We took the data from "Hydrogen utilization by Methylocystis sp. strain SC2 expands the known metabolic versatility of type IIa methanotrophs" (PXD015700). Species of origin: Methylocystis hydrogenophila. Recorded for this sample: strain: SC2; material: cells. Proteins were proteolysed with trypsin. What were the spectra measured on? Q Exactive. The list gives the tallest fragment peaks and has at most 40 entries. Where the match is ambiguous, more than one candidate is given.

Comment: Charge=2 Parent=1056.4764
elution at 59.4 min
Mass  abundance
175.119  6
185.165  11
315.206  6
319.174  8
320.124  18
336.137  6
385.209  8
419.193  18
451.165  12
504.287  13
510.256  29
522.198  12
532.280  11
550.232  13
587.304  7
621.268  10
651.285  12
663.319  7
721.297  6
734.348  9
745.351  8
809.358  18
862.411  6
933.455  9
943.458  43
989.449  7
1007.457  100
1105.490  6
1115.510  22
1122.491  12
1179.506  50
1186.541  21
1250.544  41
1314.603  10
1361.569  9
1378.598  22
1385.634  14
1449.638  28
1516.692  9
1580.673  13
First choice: VIDGFMAQAGDPTGTGM(+15.99)QGSR, probability 99%
Modifications: oxidation on M17
Elemental formula: C86H138N26O32S2
Theoretical neutral mass: 2110.9412 Da
Mass error: -1.4 ppm
Explained intensity: 81%
Neutral mass: 2110.938 Da
Stretches of unproven order: V1-G4, P12-T13, G14-T15, G16-Q18, G19-S20
Fragment matches:
175.119 → y1
185.165 → a2
319.174 → y3
320.124 → DGF internal
336.137 → GFM internal
385.209 → b4
451.165 → DGFM internal
532.280 → b5
651.285 → y6
663.319 → b6
734.348 → b7
809.358 → y8
862.411 → b8
933.455 → b9
943.458 → y10-CH4SO
989.449 → y10-H2O
1007.457 → y10
1105.490 → b11
1115.510 → y12-CH4SO
1122.491 → y11
1179.506 → y12
1186.541 → y13-CH4SO
1250.544 → y13
1314.603 → y14-CH4SO
1361.569 → y14-NH3
1378.598 → y14
1385.634 → y15-CH4SO
1449.638 → y15
1580.673 → y16